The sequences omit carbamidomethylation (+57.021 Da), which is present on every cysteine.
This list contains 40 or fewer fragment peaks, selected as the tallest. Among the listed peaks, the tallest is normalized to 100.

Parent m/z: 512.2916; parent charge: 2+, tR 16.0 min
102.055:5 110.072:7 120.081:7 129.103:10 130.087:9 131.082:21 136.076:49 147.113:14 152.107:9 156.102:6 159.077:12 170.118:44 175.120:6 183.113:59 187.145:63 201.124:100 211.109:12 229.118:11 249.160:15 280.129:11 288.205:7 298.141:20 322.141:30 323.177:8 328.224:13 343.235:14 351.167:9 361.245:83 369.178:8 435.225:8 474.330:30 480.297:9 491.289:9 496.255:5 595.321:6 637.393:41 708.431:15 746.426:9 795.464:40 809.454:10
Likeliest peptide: EVSAYIK(+86.04)K
How sure: fairly confident
Mods: hydroxyisobutyrylation on K7; Formula: C47H78N10O15; Theoretical neutral mass: 1022.5648 Da; Mass error: +3.7 ppm; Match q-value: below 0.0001; Source protein: Elongation factor 1-alpha 2 (Eef1a2, P62631); Protein positions: 173-180; Order taken from the database: E1-V2
Ion assignments:
102.055 5 a1
110.072 7 ?
120.081 7 ?
129.103 10 y1-18
130.087 9 y1-17
131.082 21 int(SA-28)
136.076 49 Imm-Y
147.113 14 y1
152.107 9 ?
156.102 6 ?
159.077 12 int(SA)
170.118 44 ?
175.120 6 ?
183.113 59 ?
187.145 63 ?
201.124 100 a2
211.109 12 b2-18
229.118 11 b2
249.160 15 ?
280.129 11 ?
288.205 7 ?
298.141 20 b3-18
322.141 30 int(SAY)
323.177 8 ?
328.224 13 int(IK(+86.04))
343.235 14 y2-18
351.167 9 ?
361.245 83 y2
369.178 8 b4-18
435.225 8 int(SAYI)
474.330 30 y3
480.297 9 ?
491.289 9 int(YIK(+86.04))
496.255 5 ?
595.321 6 ?
637.393 41 y4
708.431 15 y5
746.426 9 ?
795.464 40 y6
809.454 10 ?

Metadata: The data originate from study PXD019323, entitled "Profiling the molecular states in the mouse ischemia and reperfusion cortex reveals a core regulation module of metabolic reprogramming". This sample is of Mus musculus origin. Enzyme used for proteolysis: trypsin. The peptide ions were fragmented by HCD; the mass spectrometer was Q Exactive Plus.